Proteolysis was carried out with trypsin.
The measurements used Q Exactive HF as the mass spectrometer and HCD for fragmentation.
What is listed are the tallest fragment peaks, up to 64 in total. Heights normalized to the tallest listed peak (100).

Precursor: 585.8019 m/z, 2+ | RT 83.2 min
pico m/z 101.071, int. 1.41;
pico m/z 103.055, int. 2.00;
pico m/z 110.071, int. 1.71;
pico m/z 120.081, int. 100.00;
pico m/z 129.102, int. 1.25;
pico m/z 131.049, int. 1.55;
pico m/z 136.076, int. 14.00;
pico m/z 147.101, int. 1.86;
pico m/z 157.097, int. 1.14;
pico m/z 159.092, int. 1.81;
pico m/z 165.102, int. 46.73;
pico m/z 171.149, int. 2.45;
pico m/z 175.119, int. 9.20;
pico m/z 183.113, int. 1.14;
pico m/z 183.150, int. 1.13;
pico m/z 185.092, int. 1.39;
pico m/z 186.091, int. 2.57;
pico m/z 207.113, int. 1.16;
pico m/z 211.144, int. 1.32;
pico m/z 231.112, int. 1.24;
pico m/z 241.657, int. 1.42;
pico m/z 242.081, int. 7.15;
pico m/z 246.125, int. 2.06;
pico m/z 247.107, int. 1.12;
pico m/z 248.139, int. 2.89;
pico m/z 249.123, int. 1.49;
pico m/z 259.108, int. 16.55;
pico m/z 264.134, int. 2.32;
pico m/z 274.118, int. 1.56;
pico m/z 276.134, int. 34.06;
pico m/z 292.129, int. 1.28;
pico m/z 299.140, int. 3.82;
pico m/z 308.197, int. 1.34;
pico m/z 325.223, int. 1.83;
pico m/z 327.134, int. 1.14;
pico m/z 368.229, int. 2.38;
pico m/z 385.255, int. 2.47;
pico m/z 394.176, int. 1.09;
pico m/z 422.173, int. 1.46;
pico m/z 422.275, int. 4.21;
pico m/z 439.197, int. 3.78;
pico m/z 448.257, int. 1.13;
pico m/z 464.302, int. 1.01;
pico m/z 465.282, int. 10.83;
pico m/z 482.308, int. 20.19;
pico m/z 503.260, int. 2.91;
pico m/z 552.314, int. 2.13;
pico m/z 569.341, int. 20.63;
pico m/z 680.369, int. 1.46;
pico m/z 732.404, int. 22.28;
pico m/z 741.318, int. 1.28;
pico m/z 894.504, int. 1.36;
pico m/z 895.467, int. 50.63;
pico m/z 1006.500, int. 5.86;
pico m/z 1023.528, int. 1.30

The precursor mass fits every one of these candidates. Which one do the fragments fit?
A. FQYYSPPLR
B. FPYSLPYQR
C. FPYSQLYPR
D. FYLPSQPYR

FQYYSPPLR, listed as A. A count of matched b and y ions gives 10 for A, 2 for B, 2 for C and 2 for D.

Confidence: 0.99
Peak assignments: 120.081 = Imm-F | 895.467 = y7 | 276.134 = b2 | 732.404 = y6 | 569.341 = y5 | 482.308 = y4 | 259.108 = b2-17 | 136.076 = Imm-Y | 465.282 = y4-17 | 175.119 = y1 | 1006.500 = y8-17 | 299.140 = int. YY-28 | 439.197 = b3 | 503.260 = y8-18^2 | 248.139 = a2 | 385.255 = y3 | 368.229 = y3-17 | 264.134 = int. QY-28 | 552.314 = y5-17 | 422.173 = b3-17 | 241.657 = y4^2 | 101.071 = Imm-Q | 185.092 = int. SP | 308.197 = int. PPL | 211.144 = int. PL | 1023.528 = y8 | 292.129 = int. QY | 157.097 = int. SP-28 | 327.134 = int. YY | 183.150 = int. PL-28